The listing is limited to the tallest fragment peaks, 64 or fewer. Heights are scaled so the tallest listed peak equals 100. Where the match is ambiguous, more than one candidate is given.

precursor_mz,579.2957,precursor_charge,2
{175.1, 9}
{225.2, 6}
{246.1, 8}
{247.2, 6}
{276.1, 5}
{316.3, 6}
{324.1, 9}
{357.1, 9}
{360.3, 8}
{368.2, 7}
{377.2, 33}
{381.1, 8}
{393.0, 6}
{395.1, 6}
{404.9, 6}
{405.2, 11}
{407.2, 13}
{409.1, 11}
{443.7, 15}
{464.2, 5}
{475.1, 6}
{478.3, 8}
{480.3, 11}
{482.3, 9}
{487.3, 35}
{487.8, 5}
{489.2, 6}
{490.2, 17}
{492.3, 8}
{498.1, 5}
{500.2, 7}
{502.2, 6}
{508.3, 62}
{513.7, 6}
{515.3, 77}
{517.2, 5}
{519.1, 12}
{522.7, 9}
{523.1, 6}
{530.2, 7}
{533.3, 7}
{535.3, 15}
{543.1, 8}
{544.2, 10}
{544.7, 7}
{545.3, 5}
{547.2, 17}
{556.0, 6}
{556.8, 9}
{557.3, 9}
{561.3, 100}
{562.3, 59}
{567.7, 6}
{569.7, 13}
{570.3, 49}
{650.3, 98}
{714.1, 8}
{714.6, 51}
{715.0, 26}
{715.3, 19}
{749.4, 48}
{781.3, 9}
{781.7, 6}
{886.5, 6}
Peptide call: LASHVASDTTR [high]
Calculated mass: 1156.5836 Da
Intensity explained: 50%
Bonds covered: 9 of 10
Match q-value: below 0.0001
Species: Prymnesium parvum
Neutral mass: 1156.577 Da
Order not fixed by the main ion series: A6-S7
Assignments:
175.1,y1
276.1,y2
377.2,y3
381.1,a4
409.1,b4
443.7,y8^2
475.1,y4-17
480.3,a5
487.3,y9^2
490.2,b5-18
492.3,y4
508.3,b5
522.7,y10^2
561.3,b6-18
570.3,p-18^2
650.3,y6
749.4,y7
781.3,b8
886.5,y8

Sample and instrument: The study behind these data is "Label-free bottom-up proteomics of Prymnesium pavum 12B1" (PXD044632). Sample species: Prymnesium parvum. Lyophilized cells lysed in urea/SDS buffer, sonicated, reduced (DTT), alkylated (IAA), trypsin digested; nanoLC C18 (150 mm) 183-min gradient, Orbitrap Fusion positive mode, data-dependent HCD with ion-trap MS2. Conditions of this sample: strain: 12B1; material: lyophilized cell pellet; extract: tryptic peptides (urea/SDS lysate). Enzyme: trypsin. The instrument in this experiment was Orbitrap Fusion; ions were fragmented by CID. MS2 resolution: low (0.5 m/z tolerance).